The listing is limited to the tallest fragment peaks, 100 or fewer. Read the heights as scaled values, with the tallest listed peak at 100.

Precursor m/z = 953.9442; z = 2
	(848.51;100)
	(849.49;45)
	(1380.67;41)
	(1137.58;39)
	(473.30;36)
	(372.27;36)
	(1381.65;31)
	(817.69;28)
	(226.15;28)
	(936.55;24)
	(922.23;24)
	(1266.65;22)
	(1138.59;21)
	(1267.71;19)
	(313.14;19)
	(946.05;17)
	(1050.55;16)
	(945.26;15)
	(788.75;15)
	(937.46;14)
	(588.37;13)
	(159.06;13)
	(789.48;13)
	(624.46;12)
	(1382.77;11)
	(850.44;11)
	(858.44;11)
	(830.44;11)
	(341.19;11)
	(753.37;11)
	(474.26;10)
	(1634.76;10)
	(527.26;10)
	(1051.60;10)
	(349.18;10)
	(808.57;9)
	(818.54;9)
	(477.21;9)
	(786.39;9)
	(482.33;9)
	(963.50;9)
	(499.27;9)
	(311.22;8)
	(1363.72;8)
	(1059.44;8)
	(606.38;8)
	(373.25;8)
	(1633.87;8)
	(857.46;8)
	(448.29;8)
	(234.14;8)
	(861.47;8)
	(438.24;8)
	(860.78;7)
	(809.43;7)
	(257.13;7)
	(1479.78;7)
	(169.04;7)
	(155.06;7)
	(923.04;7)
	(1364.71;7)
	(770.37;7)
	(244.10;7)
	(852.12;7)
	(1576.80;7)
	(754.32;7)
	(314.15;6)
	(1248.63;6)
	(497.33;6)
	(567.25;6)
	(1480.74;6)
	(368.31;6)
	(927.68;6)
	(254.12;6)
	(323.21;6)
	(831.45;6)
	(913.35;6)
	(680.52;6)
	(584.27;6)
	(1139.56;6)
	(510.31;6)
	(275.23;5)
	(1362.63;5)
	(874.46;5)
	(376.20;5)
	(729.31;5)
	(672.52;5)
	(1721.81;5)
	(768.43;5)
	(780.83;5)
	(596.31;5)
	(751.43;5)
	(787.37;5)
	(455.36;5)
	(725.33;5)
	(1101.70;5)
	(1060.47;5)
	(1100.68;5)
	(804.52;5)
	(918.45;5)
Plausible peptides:
1) WSGPVNESSDPYDTPKK, very strong, 99%
Chemical formula: C84H123N21O30
Theoretical neutral mass: 1905.8745 Da
Intensity explained: 60%
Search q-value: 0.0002
Neutral mass: 1905.874 Da
Explained peaks:
y2: 275.23
b3-H2O: 313.14
y3: 372.27
y3 13C: 373.25
y4-H2O: 455.36
y4: 473.30
y4 13C: 474.26
y8++: 482.33
a5: 499.27
b5-NH3: 510.31
b5: 527.26
y5: 588.37
b6-NH3: 624.46
y6: 751.43
b7-NH3: 753.37
b7-NH3 13C: 754.32
b7: 770.37
y15-H2O++: 808.57
y15++: 817.69
y7-H2O: 830.44
y7: 848.51
y7 13C: 849.49
b8: 857.46
prec-H2O++: 945.26
y8: 963.50
y9: 1050.55
y9 13C: 1051.60
b10: 1059.44
b10 13C: 1060.47
y10: 1137.58
y10 13C: 1138.59
y11-H2O: 1248.63
y11: 1266.65
y11 13C: 1267.71
y12-H2O: 1362.63
y12-NH3: 1363.72
y12-NH3 13C: 1364.71
y12: 1380.67
y12 13C: 1381.65
y13: 1479.78
y13 13C: 1480.74
y14: 1576.80
y15: 1633.87
y15 13C: 1634.76

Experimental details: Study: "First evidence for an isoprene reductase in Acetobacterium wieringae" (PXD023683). Sample conditions: organism: enrichment culture (Acetobacterium wieringae and Comamonas sp.); material: cells; medium: H2/bicarbonate minimal medium; treatment: no isoprene; time: 10 days. The digestion used trypsin. Instrument: Orbitrap Fusion Lumos; fragmentation: HCD. Fragment tolerance: 0.5 m/z.